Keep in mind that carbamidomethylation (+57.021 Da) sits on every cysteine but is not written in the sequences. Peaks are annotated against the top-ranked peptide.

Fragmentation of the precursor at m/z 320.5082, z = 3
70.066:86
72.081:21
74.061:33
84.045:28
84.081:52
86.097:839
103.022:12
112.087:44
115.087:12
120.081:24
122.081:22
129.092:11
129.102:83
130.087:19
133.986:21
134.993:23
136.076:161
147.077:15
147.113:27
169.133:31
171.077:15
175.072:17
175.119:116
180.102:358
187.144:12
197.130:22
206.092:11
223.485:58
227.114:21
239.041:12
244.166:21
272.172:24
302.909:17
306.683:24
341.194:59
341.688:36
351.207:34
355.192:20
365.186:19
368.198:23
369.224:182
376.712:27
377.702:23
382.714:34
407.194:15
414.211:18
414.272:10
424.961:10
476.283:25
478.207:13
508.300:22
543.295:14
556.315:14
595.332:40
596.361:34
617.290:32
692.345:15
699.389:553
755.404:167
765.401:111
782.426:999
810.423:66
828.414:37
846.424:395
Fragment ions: {"immonium P": 70.066, "immonium L/I": 86.097, "immonium R-NH3": 112.087, "internal SS-CO": 147.077, "internal SS": 175.072, "y1": 175.119, "b2-CH4SO": 197.130, "y2": 272.172, "y5++": 306.683, "y6-H2O++": 341.194, "y6-NH3++": 341.688, "y3": 369.224, "internal M[Oxidation]SSR": 478.207, "y4-NH3": 508.300, "y5-NH3": 595.332, "y6": 699.389, "y7-CH4SO": 782.426, "y7-H2O": 828.414, "y7": 846.424}
Candidate: LM[Oxidation]SSRPPR
Confidence: high
Modifications: oxidation on M2
Calculated mass: 958.5018 Da
Intensity explained: 66%
Bonds covered: 6 of 7
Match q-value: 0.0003
Protein match: Multifunctional protein URA2 (URA2, P07259)
Protein positions: 1883-1890
Order taken from the database: S4-R5

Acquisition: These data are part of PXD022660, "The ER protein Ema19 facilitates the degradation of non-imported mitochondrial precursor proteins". Species listed for the study: Chlamydomonas reinhardtii and Saccharomyces cerevisiae. Yeast grown in full glucose medium, glass-bead lysis, GFP-Trap pull-down, on-bead trypsin digest, C18 stage tips; 30 cm C18 column, 90 min gradient, Q Exactive HF, data-dependent top15 HCD. Sample details: material: cell lysate; medium: full medium with 2% glucose; extract: GFP-Trap co-immunoprecipitation, on-bead tryptic digest. Digestion was done with trypsin. Measurements were performed with Q Exactive HF as the instrument. Note that fragments of known charge are reported as if singly charged.